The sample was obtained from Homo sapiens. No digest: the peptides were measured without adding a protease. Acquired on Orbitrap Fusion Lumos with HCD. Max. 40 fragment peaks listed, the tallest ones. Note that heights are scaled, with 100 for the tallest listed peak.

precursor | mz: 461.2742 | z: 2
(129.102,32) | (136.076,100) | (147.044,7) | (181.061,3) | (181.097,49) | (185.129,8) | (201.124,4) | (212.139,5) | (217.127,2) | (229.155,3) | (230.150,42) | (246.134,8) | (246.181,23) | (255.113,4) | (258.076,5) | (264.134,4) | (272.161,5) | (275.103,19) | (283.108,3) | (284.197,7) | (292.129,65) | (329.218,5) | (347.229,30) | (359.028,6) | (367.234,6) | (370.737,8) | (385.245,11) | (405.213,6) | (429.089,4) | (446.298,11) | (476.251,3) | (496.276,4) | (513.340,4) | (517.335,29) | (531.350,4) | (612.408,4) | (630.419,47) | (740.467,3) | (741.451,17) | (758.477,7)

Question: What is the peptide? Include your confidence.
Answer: YQIAVTKV
Est. probability: 95%

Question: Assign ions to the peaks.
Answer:
136.076	immonium Y
185.129	internal IA
201.124	internal VT
212.139	internal TK-18
229.155	y2-17
230.150	internal TK
246.181	y2
264.134	a2
272.161	internal AVT
275.103	b2-17
284.197	internal IAV
292.129	b2
329.218	y3-18
347.229	y3
370.737	y7-18(2+)
385.245	internal IAVT
405.213	b3
446.298	y4
476.251	b4
517.335	y5
612.408	y6-18
630.419	y6
740.467	y7-18
741.451	y7-17
758.477	y7

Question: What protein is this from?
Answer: Structural maintenance of chromosomes protein 1A (SMC1A, Q14683), residues 530 to 537 (not unique: other genes encoding it, 1).